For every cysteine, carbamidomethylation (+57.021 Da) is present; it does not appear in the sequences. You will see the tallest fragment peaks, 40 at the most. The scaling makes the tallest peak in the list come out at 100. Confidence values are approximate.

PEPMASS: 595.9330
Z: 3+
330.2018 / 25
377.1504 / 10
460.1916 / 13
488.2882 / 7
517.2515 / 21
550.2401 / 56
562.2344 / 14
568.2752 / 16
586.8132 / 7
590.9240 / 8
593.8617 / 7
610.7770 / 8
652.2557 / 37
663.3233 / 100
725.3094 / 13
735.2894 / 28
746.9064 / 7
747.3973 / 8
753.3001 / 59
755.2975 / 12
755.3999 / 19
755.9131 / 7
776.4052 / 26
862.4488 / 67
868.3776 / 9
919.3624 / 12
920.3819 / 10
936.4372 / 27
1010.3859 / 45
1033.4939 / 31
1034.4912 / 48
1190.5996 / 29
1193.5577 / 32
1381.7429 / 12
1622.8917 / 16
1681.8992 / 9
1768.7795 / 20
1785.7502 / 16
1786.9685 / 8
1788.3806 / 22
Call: HGYYMTPCILTNCR (high)
Modifications: only the fixed ones | Formula: C76H116N22O22S3 | Explained intensity: 51% | Cleavages seen: 6 of 13 | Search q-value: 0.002 | Source protein: 4-trimethylaminobutyraldehyde dehydrogenase (Aldh9a1, Q9JLJ2) | Location: 369-382 | Protein's organism: Mus musculus | Order taken from the database: H1-M5, T11-R14
Fragment assignments:
550.2401,y4
663.3233,y5
776.4052,y6
936.4372,y7
1033.4939,y8
517.2515,y8++
652.2557,b5
753.3001,b6
377.1504,b6++
1010.3859,b8
562.2344,b9++
735.2894,b6-H2O
725.3094,a6

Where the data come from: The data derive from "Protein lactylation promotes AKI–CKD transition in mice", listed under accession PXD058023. The sample was prepared from Mus musculus. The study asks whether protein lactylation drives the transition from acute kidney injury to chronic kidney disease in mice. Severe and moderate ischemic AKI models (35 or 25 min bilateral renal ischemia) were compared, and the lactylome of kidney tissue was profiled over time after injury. Kidney tissue ground in liquid nitrogen and lysed in 8 M urea with deacetylase inhibitors (NAM, TSA). Proteins reduced with DTT, alkylated with iodoacetamide and digested with trypsin. Lactyl-lysine peptides enriched, analysed by LC-MS/MS on a timsTOF Pro. Experimental condition: material: kidney. Enzyme: trypsin. Mass spectrometer used: timsTOF Pro. Multiply charged fragments may be listed at their singly charged m/z, since the data were charge-deconvoluted.